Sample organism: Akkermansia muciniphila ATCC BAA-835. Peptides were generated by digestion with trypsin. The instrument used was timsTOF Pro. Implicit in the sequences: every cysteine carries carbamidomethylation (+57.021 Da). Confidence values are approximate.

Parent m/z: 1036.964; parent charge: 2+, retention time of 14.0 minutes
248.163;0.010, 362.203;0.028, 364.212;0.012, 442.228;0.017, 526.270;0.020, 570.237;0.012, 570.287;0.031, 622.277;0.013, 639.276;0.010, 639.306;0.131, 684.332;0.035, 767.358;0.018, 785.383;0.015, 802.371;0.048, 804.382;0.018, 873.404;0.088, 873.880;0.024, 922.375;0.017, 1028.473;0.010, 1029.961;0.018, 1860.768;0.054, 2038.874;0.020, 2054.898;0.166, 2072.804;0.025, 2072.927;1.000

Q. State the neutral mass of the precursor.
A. In daltons, 2071.913, from (m/z − 1.00728) × 2.

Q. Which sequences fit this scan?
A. IVDNQNTDGGWAYNYNTK (99%)

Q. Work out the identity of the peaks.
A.
2072.927: p
639.306: y5
873.404: y7
1860.768: y16
802.371: y6
684.332: b6
570.287: b5
362.203: y3
767.358: b7-H2O
442.228: b4
922.375: y16-NH3^2+
785.383: b7
622.277: y5-NH3
248.163: y2
1028.473: p-NH3^2+

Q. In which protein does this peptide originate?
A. Terpene cyclase/mutase family protein (Amuc_1124, B2UR65), residues 287 to 304.

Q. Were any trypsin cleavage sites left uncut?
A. No, none.

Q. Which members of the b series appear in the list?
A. b4, b5, b6 and b7.